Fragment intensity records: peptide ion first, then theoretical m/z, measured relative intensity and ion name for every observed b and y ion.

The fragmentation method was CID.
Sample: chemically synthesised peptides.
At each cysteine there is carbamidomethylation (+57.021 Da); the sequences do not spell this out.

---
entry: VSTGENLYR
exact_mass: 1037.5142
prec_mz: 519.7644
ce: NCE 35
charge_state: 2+
x: [175.119,187.108,288.155,338.182,345.177,347.680,376.190,426.714,451.266,470.230,474.219,565.309,588.262,694.352,701.346,751.373,852.421,864.410,939.453]
int: [6,17,2,32,1,2,5,100,7,20,8,26,1,15,11,50,90,6,23]
annotation: ["y1","b2","b3","y2","b4","y5(2+)","y6(2+)","y7(2+)","y3","y8(2+)","b5","y4","b6","y5","b7","y6","y7","b8","y8"]

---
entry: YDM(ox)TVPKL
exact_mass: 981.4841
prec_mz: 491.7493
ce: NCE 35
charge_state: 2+
x: [260.197,279.098,279.186,352.704,357.250,410.218,426.133,426.202,456.318,527.181,557.366,626.249,704.401,723.302,819.428,851.397]
int: [6,10,10,6,100,2,19,19,9,5,15,33,19,4,6,2]
annotation: ["y2","b2","y5(2+)","y6(2+)","y3","y7(2+)","b3","b7(2+)","y4","b4","y5","b5","y6","b6","y7","b7"]

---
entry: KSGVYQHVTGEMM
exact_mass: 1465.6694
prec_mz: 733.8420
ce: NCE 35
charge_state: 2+
x: [216.134,273.156,281.099,332.177,372.224,400.706,410.141,450.240,466.702,467.163,500.764,529.275,535.287,548.234,568.211,593.796,626.278,659.316,663.346,667.279,800.405,804.338,899.473,932.396,1000.521,1057.542,1095.460,1186.585,1194.528,1251.550,1317.626,1338.582]
int: [1,1,10,1,3,3,6,4,1,2,8,7,6,2,48,92,1,100,12,7,18,20,52,3,21,5,12,18,1,4,1,10]
annotation: ["b2","b3","y2","b6(2+)","b4","b7(2+)","y3","b8(2+)","y8(2+)","y4","b9(2+)","b10(2+)","b5","y9(2+)","y5","b11(2+)","y11(2+)","b12(2+)","b6","y6","b7","y7","b8","y8","b9","b10","y9","b11","y10","y11","b12","y12"]

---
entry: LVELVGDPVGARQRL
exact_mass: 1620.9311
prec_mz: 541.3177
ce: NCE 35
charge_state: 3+
x: [213.160,342.202,350.714,400.248,448.775,455.286,506.288,534.799,554.355,572.363,584.333,611.376,640.875,700.421,705.397,726.403,745.926,754.931,823.456,896.542,922.524,1050.583]
int: [8,6,1,1,13,11,7,35,10,1,23,2,26,1,100,1,1,2,1,1,1,1]
annotation: ["b2","b3","y6(2+)","y7(2+)","y8(2+)","b4","y9(2+)","y10(2+)","b5","y4","y11(2+)","b6","y12(2+)","y6","y13(2+)","b7","b14(2+)","y14(2+)","b8","y8","b9","b11"]

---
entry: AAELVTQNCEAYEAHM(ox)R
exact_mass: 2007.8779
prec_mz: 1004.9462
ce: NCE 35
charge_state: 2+
x: [322.154,385.208,459.213,484.277,511.722,530.250,585.324,648.758,659.293,712.788,713.383,763.312,812.846,822.356,827.426,844.373,869.388,893.393,917.890,933.909,969.428,987.456,1022.436,1116.499,1182.467,1187.536,1296.510,1350.599,1424.568,1479.642,1525.616,1550.679,1624.684,1687.738,1737.768,1834.773]
int: [7,22,24,18,1,40,13,6,41,3,10,44,17,50,8,2,36,45,2,17,13,57,20,9,39,12,88,9,40,20,100,11,16,27,1,7]
annotation: ["y2","b4","y3","b5","y8(2+)","y4","b6","y10(2+)","y5","y11(2+)","b7","y12(2+)","y13(2+)","y6","b8","b15(2+)","y14(2+)","y7","b16(2+)","y15(2+)","y16(2+)","b9","y8","b10","y9","b11","y10","b12","y11","b13","y12","b14","y13","b15","y14","b16"]

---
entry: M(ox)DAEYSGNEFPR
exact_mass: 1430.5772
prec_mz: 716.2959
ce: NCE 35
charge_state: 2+
x: [263.070,272.172,334.107,360.177,403.693,419.240,463.149,485.225,548.283,585.265,626.213,642.778,662.326,719.347,770.266,806.379,884.309,969.442,1013.352,1098.485,1160.420,1169.522,1257.473,1284.549]
int: [21,25,19,1,1,36,33,1,10,3,31,1,9,1,5,85,4,100,20,41,22,18,2,1]
annotation: ["b2","y2","b3","y6(2+)","y7(2+)","y3","b4","y8(2+)","y4","y10(2+)","b5","y11(2+)","y5","y6","b7","y7","b8","y8","b9","y9","b10","y10","b11","y11"]

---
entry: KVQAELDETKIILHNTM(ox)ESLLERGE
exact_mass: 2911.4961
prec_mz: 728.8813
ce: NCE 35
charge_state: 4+
x: [214.137,228.171,278.658,302.158,335.200,356.229,361.183,381.540,402.217,419.235,427.266,456.929,457.235,466.738,490.226,515.584,540.255,540.310,553.279,556.309,578.325,590.779,603.310,612.007,628.348,633.672,647.801,667.354,669.393,710.368,716.330,716.394,733.044,741.432,770.739,772.872,784.420,786.405,803.426,808.433,809.962,829.414,829.420,851.447,853.099,866.983,885.956,903.481,913.463,917.507,922.488,932.468,950.004,991.025,1000.528,1014.510,1055.546,1065.049,1079.504,1099.062,1122.562,1142.605,1155.604,1179.104,1180.551,1243.626,1255.689,1276.667,1279.144,1294.594,1354.718,1368.773,1392.708,1431.653,1481.857]
int: [1,3,1,1,1,5,6,3,1,1,3,2,2,2,17,1,8,8,8,8,13,8,34,13,12,10,10,29,5,100,46,46,5,11,10,7,18,14,23,8,12,16,16,6,10,6,18,7,22,14,26,16,3,10,9,10,1,3,6,6,4,4,2,3,7,2,2,1,3,2,1,1,1,1,1]
annotation: ["b4(2+)","b2","b5(2+)","y5(2+)","b6(2+)","b3","y3","b10(3+)","y7(2+)","b11(3+)","b4","b12(3+)","b8(2+)","y8(2+)","y4","y13(3+)","y9(2+)","b14(3+)","y14(3+)","b5","b15(3+)","y10(2+)","y5","b16(3+)","b11(2+)","y16(3+)","y11(2+)","y17(3+)","b6","y18(3+)","y12(2+)","y6","b19(3+)","b13(2+)","b20(3+)","y13(2+)","b7","y20(3+)","y7","b21(3+)","b14(2+)","y14(2+)","y21(3+)","b22(3+)","y22(3+)","b15(2+)","y15(2+)","b23(3+)","b8","b16(2+)","b24(3+)","y8","y16(2+)","b17(2+)","y17(2+)","b9","b18(2+)","y18(2+)","y9","b19(2+)","y19(2+)","b10","b20(2+)","y20(2+)","y10","y21(2+)","b11","b22(2+)","y22(2+)","y11","b23(2+)","b12","y24(2+)","y12","b13"]

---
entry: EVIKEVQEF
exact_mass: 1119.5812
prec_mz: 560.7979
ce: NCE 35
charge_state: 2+
x: [166.086,229.118,295.129,300.174,342.202,349.708,390.200,413.737,423.187,446.742,470.297,478.258,496.277,522.256,599.340,651.298,698.408,779.393,826.467,892.477,955.509,991.546]
int: [32,14,69,1,10,4,1,6,99,20,32,83,6,14,5,28,37,63,100,46,44,1]
annotation: ["y1","b2","y2","b5(2+)","b3","b6(2+)","y6(2+)","b7(2+)","y3","y7(2+)","b4","b8(2+)","y8(2+)","y4","b5","y5","b6","y6","b7","y7","b8","y8"]

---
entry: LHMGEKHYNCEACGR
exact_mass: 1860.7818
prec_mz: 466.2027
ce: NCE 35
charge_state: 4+
x: [175.119,196.589,220.110,232.108,232.140,251.150,278.474,284.631,296.629,370.843,376.644,382.191,392.171,417.208,424.187,432.185,433.666,439.212,463.208,467.201,494.207,498.740,515.197,537.887,544.224,555.761,563.231,568.255,583.573,583.727,592.251,635.776,647.774,696.350,700.298,712.296,735.816,740.806,752.281,833.409,844.342,866.324,874.856,996.472]
int: [3,4,1,26,26,23,1,2,1,7,8,5,100,4,15,11,12,8,8,1,1,6,5,17,7,13,2,9,14,14,10,13,4,1,16,1,15,1,1,1,1,1,1,1]
annotation: ["y1","y3(2+)","b4(2+)","y4(2+)","y2","b2","b7(3+)","b5(2+)","y5(2+)","b9(3+)","y6(2+)","b3","y3","b7(2+)","b10(3+)","y10(3+)","y7(2+)","b4","y4","b11(3+)","y12(3+)","b8(2+)","y8(2+)","y13(3+)","b13(3+)","b9(2+)","b14(3+)","b5","y14(3+)","y9(2+)","y5","b10(2+)","y10(2+)","b6","b11(2+)","y11(2+)","b12(2+)","y12(2+)","y6","b7","b14(2+)","y7","y14(2+)","b8"]

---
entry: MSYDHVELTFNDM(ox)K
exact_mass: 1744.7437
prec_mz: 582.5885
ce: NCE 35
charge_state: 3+
x: [205.091,219.080,262.113,294.148,317.618,335.647,367.152,382.143,386.171,409.175,431.674,442.713,488.216,497.170,507.234,523.218,538.740,556.768,612.274,625.298,634.229,669.295,670.286,682.811,726.809,733.297,764.343,771.334,800.326,807.859,862.340,884.418,975.424,1013.461,1076.472,1112.529,1223.540,1337.583,1364.615]
int: [1,7,1,10,1,6,3,1,12,4,12,5,12,1,2,23,20,5,5,4,5,3,37,8,8,3,48,26,6,100,12,10,11,5,5,1,1,1,1]
annotation: ["y3(2+)","b2","y4(2+)","y2","b5(2+)","y5(2+)","b6(2+)","b3","y6(2+)","y3","b7(2+)","y7(2+)","b8(2+)","b4","y8(2+)","y4","b9(2+)","y9(2+)","b10(2+)","y10(2+)","b5","b11(2+)","y5","y11(2+)","b12(2+)","b6","y12(2+)","y6","b13(2+)","y13(2+)","b7","y7","b8","y8","b9","y9","b10","b11","y11"]

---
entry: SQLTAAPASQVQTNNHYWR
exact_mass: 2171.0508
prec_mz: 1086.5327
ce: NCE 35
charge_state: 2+
x: [329.182,361.198,430.230,501.267,524.262,572.304,609.294,661.320,669.357,673.323,716.839,740.394,752.358,775.363,800.884,824.906,827.426,836.403,871.922,889.406,906.437,922.445,955.484,978.987,990.454,1043.017,1054.553,1118.513,1182.611,1217.581,1283.659,1345.640,1397.702,1432.672,1503.709,1511.745,1600.761,1648.804,1671.799,1742.836,1811.867,1843.883,1997.946]
int: [1,4,1,2,8,7,1,9,1,1,2,2,1,6,42,1,5,24,11,9,1,17,2,16,19,2,6,26,3,17,1,8,1,15,5,2,100,6,16,5,5,2,4]
annotation: ["b3","y2","b4","b5","y3","b6","y9(2+)","y4","b7","y10(2+)","y11(2+)","b8","y12(2+)","y5","y13(2+)","b16(2+)","b9","y14(2+)","y15(2+)","y6","b17(2+)","y16(2+)","b10","y17(2+)","y7","y18(2+)","b11","y8","b12","y9","b13","y10","b14","y11","y12","b15","y13","b16","y14","y15","b17","y16","b18"]

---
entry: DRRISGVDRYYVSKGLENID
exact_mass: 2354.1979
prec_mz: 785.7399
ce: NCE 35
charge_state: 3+
x: [247.129,271.164,272.135,314.680,343.191,361.172,392.725,428.236,438.227,450.238,490.214,528.289,541.320,569.293,603.298,628.353,650.825,660.320,685.374,728.875,740.886,784.402,784.442,788.415,835.923,848.450,864.434,875.447,899.469,907.950,933.503,964.492,974.515,998.024,1042.542,1055.045,1055.570,1111.587,1120.593,1137.579,1218.634,1300.642,1381.697,1456.743,1571.770,1695.893,1814.892]
int: [2,3,2,1,3,5,21,4,2,73,4,10,3,2,1,6,9,100,2,55,12,1,1,3,2,18,12,22,16,7,5,8,8,21,17,5,3,2,1,4,1,6,1,30,1,1,1]
annotation: ["y2","b4(2+)","b2","b5(2+)","b6(2+)","y3","b7(2+)","b3","y8(2+)","b8(2+)","y4","b9(2+)","b4","y10(2+)","y5","b5","y11(2+)","y6","b6","y12(2+)","b12(2+)","b13(2+)","b7","y7","y14(2+)","b14(2+)","y15(2+)","y8","b8","y16(2+)","b16(2+)","y17(2+)","y9","b17(2+)","y18(2+)","b18(2+)","b9","b19(2+)","y19(2+)","y10","b10","y11","b11","y12","y13","b14","y16"]

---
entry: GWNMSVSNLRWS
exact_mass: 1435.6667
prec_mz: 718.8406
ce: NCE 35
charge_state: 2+
x: [244.108,292.129,358.151,431.233,448.230,489.191,540.269,561.314,573.280,576.224,597.290,666.319,675.292,675.357,690.330,762.324,762.389,861.458,876.367,948.490,989.451,1079.530,1145.552,1193.573,1331.631]
int: [2,5,4,8,16,5,10,12,4,47,4,32,16,16,100,26,26,8,2,13,7,4,21,2,1]
annotation: ["b2","y2","b3","y7(2+)","y3","b4","y9(2+)","y4","b10(2+)","b5","y10(2+)","b11(2+)","b6","y5","y11(2+)","b7","y6","y7","b8","y8","b9","y9","b10","y10","b11"]